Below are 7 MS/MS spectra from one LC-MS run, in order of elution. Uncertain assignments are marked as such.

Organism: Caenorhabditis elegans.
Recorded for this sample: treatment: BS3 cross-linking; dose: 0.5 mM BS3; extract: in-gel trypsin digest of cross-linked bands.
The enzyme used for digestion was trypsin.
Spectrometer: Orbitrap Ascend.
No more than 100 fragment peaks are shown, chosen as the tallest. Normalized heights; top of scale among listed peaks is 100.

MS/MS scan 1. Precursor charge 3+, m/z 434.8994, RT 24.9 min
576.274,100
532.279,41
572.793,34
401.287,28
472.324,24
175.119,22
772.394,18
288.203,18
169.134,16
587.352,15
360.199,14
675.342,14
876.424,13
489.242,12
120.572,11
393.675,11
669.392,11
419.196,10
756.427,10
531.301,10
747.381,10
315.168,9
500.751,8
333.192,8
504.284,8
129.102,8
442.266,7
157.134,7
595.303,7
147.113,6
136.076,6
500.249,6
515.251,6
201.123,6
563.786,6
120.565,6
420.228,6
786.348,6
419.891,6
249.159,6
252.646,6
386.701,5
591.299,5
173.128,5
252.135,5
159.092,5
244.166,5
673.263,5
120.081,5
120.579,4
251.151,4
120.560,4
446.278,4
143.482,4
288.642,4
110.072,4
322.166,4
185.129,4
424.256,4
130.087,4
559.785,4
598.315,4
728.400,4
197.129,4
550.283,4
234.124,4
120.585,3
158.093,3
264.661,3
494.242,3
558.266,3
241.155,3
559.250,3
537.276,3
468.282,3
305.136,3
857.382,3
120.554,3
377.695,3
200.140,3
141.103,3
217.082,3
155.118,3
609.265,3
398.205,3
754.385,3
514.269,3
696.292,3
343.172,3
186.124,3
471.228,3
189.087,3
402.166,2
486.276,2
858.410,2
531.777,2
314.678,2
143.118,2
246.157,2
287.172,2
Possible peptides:
  K(+57.02)TMIPVSENAR (0.45)
  (+57.02)-KTMIPVSENAR (0.25)
  none of these (0.30)
The doubt is over which residue is modified.
Fragment annotation (first sequence):
175.119  y1
246.157  y2
360.199  y3
489.242  y4
576.274  y5
288.642  y5 2+
675.342  y6
772.394  y7
386.701  y7 2+
287.172  b2
531.301  b4
314.678  b5 2+
158.093  y1-NH3
343.172  y3-NH3
471.228  y4-H2O
558.266  y5-H2O
559.250  y5-NH3
754.385  y7-H2O
377.695  y7-H2O 2+
500.249  y9-NH3 2+
550.283  y10-H2O 2+
514.269  b4-NH3

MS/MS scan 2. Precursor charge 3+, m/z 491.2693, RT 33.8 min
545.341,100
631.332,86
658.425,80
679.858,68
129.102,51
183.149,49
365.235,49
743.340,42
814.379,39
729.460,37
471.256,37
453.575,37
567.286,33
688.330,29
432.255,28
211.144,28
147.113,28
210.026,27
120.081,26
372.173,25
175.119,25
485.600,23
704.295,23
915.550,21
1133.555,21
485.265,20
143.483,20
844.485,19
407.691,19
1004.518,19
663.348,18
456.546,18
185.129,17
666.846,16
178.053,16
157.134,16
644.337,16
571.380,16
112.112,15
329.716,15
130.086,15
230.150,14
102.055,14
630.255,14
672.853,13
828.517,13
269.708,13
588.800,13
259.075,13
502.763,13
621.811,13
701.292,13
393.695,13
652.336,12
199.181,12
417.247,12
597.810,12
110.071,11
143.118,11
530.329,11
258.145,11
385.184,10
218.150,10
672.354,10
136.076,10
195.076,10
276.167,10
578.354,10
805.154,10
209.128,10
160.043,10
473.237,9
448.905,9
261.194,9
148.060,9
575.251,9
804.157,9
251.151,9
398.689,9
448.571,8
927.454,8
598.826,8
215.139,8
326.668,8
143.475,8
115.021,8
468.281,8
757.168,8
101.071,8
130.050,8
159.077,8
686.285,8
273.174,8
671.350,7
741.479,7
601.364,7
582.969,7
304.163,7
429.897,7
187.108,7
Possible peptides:
  (+26.02)-IAKEC(+57.02)DALIREK (0.65)
  none of these (0.35)
Fragment annotation:
147.113  y1
432.255  y3
545.341  y4
273.174  y4 2+
658.425  y5
329.716  y5 2+
729.460  y6
365.235  y6 2+
844.485  y7
1004.518  y8
502.763  y8 2+
1133.555  y9
567.286  y9 2+
631.332  y10 2+
666.846  y11 2+
211.144  b2
468.281  b4
743.340  b6
372.173  b6 2+
814.379  b7
407.691  b7 2+
927.454  b8
598.826  b10 2+
663.348  b11 2+
129.102  y1-H2O
130.086  y1-NH3
258.145  y2-H2O
398.689  b7-H2O 2+
112.112  a1
183.149  a2
485.265  parent-H2O 3+
157.134  int AL-CO
185.129  int AL
102.055  E immonium
485.600  parent-H2O 3+ iso1

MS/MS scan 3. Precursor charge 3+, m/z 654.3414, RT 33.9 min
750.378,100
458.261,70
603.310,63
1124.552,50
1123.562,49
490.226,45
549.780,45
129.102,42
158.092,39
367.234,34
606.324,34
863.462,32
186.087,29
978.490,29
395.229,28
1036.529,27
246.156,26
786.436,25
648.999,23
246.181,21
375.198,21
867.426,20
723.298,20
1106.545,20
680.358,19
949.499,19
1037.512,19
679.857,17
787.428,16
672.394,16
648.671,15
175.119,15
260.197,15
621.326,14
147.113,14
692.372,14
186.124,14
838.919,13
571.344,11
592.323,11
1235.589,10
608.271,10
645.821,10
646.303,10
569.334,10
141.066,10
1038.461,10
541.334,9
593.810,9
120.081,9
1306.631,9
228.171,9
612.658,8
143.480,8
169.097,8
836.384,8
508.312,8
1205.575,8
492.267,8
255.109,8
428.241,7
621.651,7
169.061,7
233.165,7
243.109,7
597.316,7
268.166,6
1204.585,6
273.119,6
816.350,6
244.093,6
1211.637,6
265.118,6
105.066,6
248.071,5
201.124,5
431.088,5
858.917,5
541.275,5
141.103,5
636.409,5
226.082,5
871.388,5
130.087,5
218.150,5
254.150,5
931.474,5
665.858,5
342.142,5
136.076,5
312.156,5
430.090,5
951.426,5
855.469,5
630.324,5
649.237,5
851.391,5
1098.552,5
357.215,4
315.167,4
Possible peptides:
  VKNQK(+57.02)AEQDLFIDEAR (0.50)
  VK(+57.02)NQKAEQDLFIDEAR (0.20)
  none of these (0.30)
The doubt is over which residue is modified.
Fragment annotation (first sequence):
175.119  y1
246.156  y2
375.198  y3
490.226  y4
603.310  y5
750.378  y6
863.462  y7
978.490  y8
1106.545  y9
1235.589  y10
1306.631  y11
867.426  y14 2+
931.474  y15 2+
228.171  b2
855.469  b7
428.241  b7 2+
492.267  b8 2+
1098.552  b9
549.780  b9 2+
1211.637  b10
606.324  b10 2+
679.857  b11 2+
158.092  y1-NH3
858.917  y14-NH3 2+
597.316  b10-H2O 2+
648.671  parent-NH3 3+
120.081  F immonium
680.358  b11 2+ iso1

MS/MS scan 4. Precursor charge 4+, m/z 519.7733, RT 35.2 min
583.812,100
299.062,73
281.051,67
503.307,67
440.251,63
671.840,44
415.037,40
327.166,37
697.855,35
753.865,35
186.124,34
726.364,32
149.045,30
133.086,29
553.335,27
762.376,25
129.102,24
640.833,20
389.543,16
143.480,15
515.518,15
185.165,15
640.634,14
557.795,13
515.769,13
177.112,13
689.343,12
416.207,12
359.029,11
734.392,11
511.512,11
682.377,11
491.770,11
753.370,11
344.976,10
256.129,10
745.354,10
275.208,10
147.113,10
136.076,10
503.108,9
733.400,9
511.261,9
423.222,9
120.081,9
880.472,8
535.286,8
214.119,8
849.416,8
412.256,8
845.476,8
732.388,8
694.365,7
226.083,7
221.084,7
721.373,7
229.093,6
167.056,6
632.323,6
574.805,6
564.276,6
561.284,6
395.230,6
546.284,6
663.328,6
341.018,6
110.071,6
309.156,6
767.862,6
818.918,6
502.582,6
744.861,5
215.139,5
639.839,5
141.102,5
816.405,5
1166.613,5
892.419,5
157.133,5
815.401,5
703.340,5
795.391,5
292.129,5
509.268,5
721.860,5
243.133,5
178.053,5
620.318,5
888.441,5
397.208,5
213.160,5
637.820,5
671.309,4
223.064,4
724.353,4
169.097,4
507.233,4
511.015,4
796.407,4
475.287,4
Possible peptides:
  (+26.02)-QTAIIENNPSHLEQAEKK (0.90)
Fragment annotation:
147.113  y1
275.208  y2
475.287  y4
732.388  y6
845.476  y7
491.770  y8 2+
535.286  y9 2+
1166.613  y10
583.812  y10 2+
389.543  y10 3+
640.833  y11 2+
697.855  y12 2+
762.376  y13 2+
818.918  y14 2+
546.284  y14 3+
256.129  b2
327.166  b3
440.251  b4
553.335  b5
682.377  b6
129.102  y1-H2O
574.805  y10-H2O 2+
632.323  y11-NH3 2+
689.343  y12-NH3 2+
753.370  y13-H2O 2+
753.865  y13-NH3 2+
309.156  b3-H2O
423.222  b4-NH3
412.256  a4
515.518  parent-NH3 4+
564.276  int PSHLE
110.071  H immonium
515.769  parent-NH3 4+ iso1

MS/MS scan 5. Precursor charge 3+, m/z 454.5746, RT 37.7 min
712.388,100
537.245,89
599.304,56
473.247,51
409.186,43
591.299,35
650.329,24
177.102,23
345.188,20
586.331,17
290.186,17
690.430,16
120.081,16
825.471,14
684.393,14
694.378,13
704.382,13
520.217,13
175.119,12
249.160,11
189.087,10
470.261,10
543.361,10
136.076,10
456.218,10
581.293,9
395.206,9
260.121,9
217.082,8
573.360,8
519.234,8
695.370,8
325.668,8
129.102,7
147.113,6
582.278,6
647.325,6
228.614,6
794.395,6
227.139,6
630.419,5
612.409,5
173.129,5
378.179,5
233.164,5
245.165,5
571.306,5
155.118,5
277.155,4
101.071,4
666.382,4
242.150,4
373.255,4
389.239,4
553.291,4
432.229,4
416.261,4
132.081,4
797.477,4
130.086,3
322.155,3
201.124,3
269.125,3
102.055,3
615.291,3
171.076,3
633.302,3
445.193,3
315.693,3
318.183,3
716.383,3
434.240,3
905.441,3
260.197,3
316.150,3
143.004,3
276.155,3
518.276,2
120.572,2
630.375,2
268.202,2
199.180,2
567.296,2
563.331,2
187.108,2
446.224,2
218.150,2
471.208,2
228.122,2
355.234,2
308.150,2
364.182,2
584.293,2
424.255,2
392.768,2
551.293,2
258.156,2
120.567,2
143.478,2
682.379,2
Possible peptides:
  (+26.02)-KLSDELLQSM(+15.99)R (0.80)
  none of these (0.20)
Fragment annotation:
175.119  y1
322.155  y2
409.186  y3
537.245  y4
269.125  y4 2+
650.329  y5
325.668  y5 2+
155.118  b1
268.202  b2
355.234  b3
470.261  b4
599.304  b5
712.388  b6
825.471  b7
258.156  y2-CH4SO
345.188  y3-CH4SO
473.247  y4-CH4SO
519.234  y4-H2O
520.217  y4-NH3
260.121  y4-H2O 2+
586.331  y5-CH4SO
633.302  y5-NH3
581.293  b5-H2O
582.278  b5-NH3
694.378  b6-H2O
571.306  a5
684.393  a6
797.477  a7
173.129  int LS-CO
201.124  int LS
242.150  int LQ
316.150  int LSD
445.193  int LSDE
101.071  Q immonium
102.055  E immonium

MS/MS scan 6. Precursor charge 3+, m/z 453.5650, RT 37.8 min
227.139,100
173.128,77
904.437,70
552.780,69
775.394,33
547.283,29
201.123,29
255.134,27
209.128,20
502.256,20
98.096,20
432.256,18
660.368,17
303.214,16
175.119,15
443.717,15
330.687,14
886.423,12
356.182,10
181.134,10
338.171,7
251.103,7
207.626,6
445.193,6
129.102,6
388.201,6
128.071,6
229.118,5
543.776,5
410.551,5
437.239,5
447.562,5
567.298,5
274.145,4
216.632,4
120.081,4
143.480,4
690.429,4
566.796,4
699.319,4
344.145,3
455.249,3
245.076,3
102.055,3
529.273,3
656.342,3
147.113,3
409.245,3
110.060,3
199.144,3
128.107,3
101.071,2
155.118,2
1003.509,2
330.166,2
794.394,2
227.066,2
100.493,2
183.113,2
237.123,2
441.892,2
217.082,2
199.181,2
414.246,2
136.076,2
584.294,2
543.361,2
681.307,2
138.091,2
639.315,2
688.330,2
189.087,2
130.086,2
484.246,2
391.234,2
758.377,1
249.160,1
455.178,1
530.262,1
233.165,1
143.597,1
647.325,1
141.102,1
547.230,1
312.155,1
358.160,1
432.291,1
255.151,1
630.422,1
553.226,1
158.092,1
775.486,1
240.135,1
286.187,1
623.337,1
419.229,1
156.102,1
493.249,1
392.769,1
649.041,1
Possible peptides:
  (+26.02)-EVTVEDLDEKR (0.90)
Fragment annotation:
175.119  y1
303.214  y2
432.256  y3
216.632  y3 2+
547.283  y4
274.145  y4 2+
660.368  y5
330.687  y5 2+
775.394  y6
388.201  y6 2+
904.437  y7
1003.509  y8
502.256  y8 2+
552.780  y9 2+
255.134  b2
356.182  b3
455.249  b4
584.294  b5
699.319  b6
158.092  y1-NH3
286.187  y2-NH3
143.597  y2-NH3 2+
414.246  y3-H2O
207.626  y3-H2O 2+
529.273  y4-H2O
530.262  y4-NH3
886.423  y7-H2O
443.717  y7-H2O 2+
493.249  y8-H2O 2+
543.776  y9-H2O 2+
237.123  b2-H2O
338.171  b3-H2O
437.239  b4-H2O
681.307  b6-H2O
794.394  b7-H2O
128.071  a1
227.139  a2
447.562  parent-H2O 3+
173.128  int VT-CO
183.113  int VT-H2O
201.123  int VT
217.082  int ED-CO
227.066  int ED-H2O
229.118  int VE
245.076  int ED
312.155  int TVE-H2O
330.166  int TVE
344.145  int VED
358.160  int EDL
445.193  int TVED
102.055  E immonium

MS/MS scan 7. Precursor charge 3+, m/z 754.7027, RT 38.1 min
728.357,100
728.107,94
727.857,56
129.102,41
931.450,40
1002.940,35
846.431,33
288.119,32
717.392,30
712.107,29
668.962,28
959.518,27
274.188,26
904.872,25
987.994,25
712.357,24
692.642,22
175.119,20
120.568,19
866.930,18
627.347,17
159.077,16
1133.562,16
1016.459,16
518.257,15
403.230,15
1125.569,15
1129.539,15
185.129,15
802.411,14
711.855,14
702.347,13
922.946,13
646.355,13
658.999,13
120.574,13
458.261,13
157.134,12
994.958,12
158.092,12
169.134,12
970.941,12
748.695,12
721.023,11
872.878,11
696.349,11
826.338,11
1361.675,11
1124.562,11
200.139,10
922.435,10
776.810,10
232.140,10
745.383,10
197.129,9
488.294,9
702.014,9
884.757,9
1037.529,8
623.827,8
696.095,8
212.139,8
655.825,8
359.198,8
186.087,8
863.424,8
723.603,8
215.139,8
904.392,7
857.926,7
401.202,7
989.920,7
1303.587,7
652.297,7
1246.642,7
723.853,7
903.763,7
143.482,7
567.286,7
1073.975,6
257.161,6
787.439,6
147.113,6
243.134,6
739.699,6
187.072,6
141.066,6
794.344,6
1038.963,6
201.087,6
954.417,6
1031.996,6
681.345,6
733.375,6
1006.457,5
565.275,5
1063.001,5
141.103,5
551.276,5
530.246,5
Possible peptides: no peptide assigned